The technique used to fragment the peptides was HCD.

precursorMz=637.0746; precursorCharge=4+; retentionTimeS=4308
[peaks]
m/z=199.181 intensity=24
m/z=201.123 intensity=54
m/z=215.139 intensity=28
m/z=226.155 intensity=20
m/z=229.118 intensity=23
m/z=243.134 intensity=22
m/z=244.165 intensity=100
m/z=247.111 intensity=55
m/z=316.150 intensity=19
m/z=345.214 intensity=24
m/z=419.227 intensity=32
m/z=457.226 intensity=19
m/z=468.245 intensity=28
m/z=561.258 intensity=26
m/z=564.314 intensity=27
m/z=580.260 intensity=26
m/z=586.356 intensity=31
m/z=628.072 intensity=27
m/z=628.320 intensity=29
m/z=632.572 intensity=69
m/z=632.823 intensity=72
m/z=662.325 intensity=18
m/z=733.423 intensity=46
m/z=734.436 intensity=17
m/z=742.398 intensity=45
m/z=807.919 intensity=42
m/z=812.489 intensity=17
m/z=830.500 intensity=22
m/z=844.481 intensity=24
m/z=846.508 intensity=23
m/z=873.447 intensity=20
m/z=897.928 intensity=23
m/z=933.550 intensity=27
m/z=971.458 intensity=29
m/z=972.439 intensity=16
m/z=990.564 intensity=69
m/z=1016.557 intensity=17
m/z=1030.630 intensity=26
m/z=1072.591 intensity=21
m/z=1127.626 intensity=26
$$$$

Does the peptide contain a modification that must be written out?
No, nothing to report.

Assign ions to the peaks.
int(SL) = 201.123; y2-H2O = 226.155; int(DL) = 229.118; y2 = 244.165; y3 = 345.214; y11+++ = 419.227; b8-H2O++ = 457.226; b4-H2O = 468.245; y10++ = 564.314; b10-H2O++ = 580.260; y5 = 586.356; prec-H2O++++ = 632.572; prec-NH3++++ = 632.823; y6 = 733.423; y13++ = 742.398; y14++ = 807.919; y7 = 846.508; y15++ = 873.447; b16-H2O++ = 897.928; y8 = 933.550; b17-H2O++ = 971.458; y9 = 990.564; y10 = 1127.626

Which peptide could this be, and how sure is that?
  EDKLKGEMMDLQHGSLFLQTPK: confident, 99%

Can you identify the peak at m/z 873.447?
m/z 873.447: y15++, the last 15 residues (MMDLQHGSLFLQTPK), charge 2+.

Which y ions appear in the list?
y2, y3, y5, y6, y7, y8, y9, y10, y11, y13, y14 and y15.

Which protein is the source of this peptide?
L-lactate dehydrogenase B chain (LDHB, P07195), residues 56 to 77.